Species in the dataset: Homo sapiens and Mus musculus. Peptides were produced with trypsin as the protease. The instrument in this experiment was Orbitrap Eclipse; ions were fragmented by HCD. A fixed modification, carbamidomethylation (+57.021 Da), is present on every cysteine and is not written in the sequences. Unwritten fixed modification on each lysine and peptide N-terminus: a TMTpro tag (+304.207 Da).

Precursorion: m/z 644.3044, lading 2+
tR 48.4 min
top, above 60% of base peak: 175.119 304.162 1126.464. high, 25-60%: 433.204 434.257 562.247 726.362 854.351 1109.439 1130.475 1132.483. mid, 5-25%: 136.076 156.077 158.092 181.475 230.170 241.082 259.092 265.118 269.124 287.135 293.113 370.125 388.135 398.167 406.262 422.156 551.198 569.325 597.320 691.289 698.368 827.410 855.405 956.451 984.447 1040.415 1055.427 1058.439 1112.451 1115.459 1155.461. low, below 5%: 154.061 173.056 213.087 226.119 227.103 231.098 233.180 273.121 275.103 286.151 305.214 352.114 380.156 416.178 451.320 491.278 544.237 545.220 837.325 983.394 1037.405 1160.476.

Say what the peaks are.
175.119 -> y1 +R; 304.162 -> y2 +E; 433.204 -> y3 +E; 562.247 -> y4 +E; 691.289 -> y5 +E; 854.351 -> y6 +Y; 434.257 -> b1 +E; 597.320 -> b2 +Y; 726.362 -> b3 +E; 855.405 -> b4 +E; 984.447 -> b5 +E; 158.092 -> y1-NH3; 286.151 -> y2-H2O; 287.135 -> y2-NH3; 416.178 -> y3-NH3; 544.237 -> y4-H2O; 545.220 -> y4-NH3; 837.325 -> y6-NH3; 406.262 -> a1; 569.325 -> a2; 698.368 -> a3; 827.410 -> a4; 956.451 -> a5; 231.098 -> int EE-CO; 241.082 -> int EE-H2O; 259.092 -> int EE; 265.118 -> int YE-CO; 275.103 -> int YE-H2O; 293.113 -> int YE; 370.125 -> int EEE-H2O; 388.135 -> int EEE; 422.156 -> int YEE; 551.198 -> int YEEE; 136.076 -> immonium Y; 305.214 -> whole tag

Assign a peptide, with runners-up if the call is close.
EYEEEER (confidence 0.99)

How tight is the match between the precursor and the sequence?
With a calculated m/z of 644.3048, the error comes to -0.7 ppm.

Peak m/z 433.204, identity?
The ion y3 gives the peak at m/z 433.204; it corresponds to the last 3 residues (EER), charge 1+.

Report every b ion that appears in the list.
b1, b2, b3, b4 and b5.

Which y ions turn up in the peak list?
y1, y2, y3, y4, y5 and y6.